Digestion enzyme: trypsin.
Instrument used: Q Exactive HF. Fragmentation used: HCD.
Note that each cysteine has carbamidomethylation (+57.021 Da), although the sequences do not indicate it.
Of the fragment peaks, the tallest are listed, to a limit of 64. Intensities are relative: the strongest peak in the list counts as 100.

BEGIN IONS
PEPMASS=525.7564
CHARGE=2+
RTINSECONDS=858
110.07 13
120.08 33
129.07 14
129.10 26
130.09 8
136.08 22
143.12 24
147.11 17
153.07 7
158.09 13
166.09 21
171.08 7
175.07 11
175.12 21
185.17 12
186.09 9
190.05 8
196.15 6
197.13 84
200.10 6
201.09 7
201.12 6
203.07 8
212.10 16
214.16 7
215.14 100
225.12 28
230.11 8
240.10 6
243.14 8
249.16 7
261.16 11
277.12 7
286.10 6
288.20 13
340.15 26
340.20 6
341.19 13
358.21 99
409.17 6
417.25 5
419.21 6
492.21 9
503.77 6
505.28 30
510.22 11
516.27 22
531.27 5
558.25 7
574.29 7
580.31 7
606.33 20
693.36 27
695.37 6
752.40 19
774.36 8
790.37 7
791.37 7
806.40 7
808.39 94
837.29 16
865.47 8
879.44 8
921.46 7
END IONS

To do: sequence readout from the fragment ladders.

For the precursor at m/z 525.7564 in charge state 2+, the neutral mass is 1049.498 Da.

y fragments, read from the C-terminus, starting with one water and one proton (19.018):
y1 147.11: +128.09 = K
y2 261.16: +114.05 = N
y3 358.21: +97.05 = P
y4 505.28: +147.07 = F
y5 606.33: +101.05 = T
y6 693.36: +87.03 = S
y7 808.39: +115.03 = D
y8 921.46: +113.07 = L/I
Beyond the last y ion, up to the whole peptide (MH+): 129.05 = E

For the matched peptide, EIDSTFPNK, the calculated mass is 1049.503 Da. The masses do not tell L from I, so that choice is not read from the ladders.

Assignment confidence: 99%
Ions assigned:
immonium F	120.08
y1-H2O	129.10
y1-NH3	130.09
y1	147.11
internal DS-CO	175.07
internal DS	203.07
internal PN	212.10
a2	215.14
b2-H2O	225.12
b2	243.14
y2	261.16
b3-H2O	340.15
y3-H2O	340.20
y3-NH3	341.19
y3	358.21
y4	505.28
y5	606.33
y6	693.36
y7	808.39
y8	921.46